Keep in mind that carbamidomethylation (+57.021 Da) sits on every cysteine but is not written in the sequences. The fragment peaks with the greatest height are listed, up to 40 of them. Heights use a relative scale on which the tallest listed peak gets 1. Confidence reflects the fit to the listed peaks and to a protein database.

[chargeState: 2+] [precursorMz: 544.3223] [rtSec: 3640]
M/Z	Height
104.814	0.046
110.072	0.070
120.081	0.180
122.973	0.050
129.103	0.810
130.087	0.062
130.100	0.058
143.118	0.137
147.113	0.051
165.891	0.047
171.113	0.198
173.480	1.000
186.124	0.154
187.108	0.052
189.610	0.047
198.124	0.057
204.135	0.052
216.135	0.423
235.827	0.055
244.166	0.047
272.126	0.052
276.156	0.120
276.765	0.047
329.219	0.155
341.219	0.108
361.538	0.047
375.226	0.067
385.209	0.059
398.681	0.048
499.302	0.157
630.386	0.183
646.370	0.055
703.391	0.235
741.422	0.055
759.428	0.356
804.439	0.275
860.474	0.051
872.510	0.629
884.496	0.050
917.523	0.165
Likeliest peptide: SKIEAALVEK
Conf.: confident
Formula: C48H86N12O16 | Calculated mass: 1086.6285 Da | Share of listed intensity explained: 47% | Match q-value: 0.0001 | Protein's organism: Nitratidesulfovibrio vulgaris | Precursor neutral mass: 1086.630 Da | Order taken from the database: S1-K2, A5-L7
Fragment ions: 147.113 [y1] | 276.156 [y2] | 375.226 [y3] | 630.386 [y6] | 759.428 [y7] | 872.510 [y8] | 216.135 [b2] | 329.219 [b3] | 129.103 [y1-H2O] | 130.087 [y1-NH3] | 741.422 [y7-H2O] | 198.124 [b2-H2O] | 272.126 [EAA internal] | 385.209 [IEAA internal]
Probably mixed in: AVLTGFGPAVR (2+, m/z 544.32): 171.113 [b2] | 499.302 [y5] | 646.370 [y6] | 703.391 [y7] | 804.439 [y8] | 917.523 [y9]

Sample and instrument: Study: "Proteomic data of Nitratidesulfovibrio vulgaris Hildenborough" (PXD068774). Species of origin: Nitratidesulfovibrio vulgaris str. Hildenborough. Recorded for this sample: strain: Hildenborough DSM 644; material: whole cell pellet; treatment: no sulfamethoxazole; dose: 0 µM; medium: hydrogen, acetate, sulfate; time: day 31, late stationary phase; extract: tryptic digest of crude extract. Enzyme used for proteolysis: trypsin. Fragmentation: HCD; instrument: Orbitrap Fusion.